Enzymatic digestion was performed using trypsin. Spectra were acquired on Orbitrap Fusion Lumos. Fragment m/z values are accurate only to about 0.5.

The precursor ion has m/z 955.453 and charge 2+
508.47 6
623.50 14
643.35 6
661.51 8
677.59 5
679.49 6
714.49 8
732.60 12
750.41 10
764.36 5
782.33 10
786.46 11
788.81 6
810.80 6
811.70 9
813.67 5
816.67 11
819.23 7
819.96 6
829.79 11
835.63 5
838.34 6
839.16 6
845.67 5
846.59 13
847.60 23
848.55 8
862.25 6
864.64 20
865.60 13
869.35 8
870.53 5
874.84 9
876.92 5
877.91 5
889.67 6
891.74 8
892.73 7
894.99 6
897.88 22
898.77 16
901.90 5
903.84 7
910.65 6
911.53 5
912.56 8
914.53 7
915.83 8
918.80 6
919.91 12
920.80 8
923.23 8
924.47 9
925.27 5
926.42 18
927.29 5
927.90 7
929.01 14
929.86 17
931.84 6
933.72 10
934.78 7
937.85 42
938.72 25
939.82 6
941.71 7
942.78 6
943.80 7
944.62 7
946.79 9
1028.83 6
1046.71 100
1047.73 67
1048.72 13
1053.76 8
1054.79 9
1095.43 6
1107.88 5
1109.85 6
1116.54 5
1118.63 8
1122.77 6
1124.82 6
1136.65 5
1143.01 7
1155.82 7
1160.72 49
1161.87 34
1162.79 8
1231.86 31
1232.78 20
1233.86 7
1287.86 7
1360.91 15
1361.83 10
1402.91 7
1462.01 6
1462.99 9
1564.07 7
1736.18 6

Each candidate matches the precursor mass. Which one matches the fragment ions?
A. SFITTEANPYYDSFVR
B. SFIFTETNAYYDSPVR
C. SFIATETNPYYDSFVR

A: SFITTEANPYYDSFVR. Matches (b and y ions) = 18 for A, 4 for B and 14 for C.

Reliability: 0.99
Peak labels:
508.47  y4
623.50  y5
661.51  b6-H2O
679.49  b6
732.60  b7-H2O
750.41  b7
782.33  y13++
786.46  y6
846.59  b8-H2O
847.60  b8-NH3
848.55  b8-NH3 isotope
864.64  b8
865.60  b8 isotope
946.79  parent-H2O++
1046.71  y8
1047.73  y8 isotope
1124.82  b10
1160.72  y9
1161.87  y9 isotope
1231.86  y10
1232.78  y10 isotope
1287.86  b11
1360.91  y11
1361.83  y11 isotope
1402.91  b12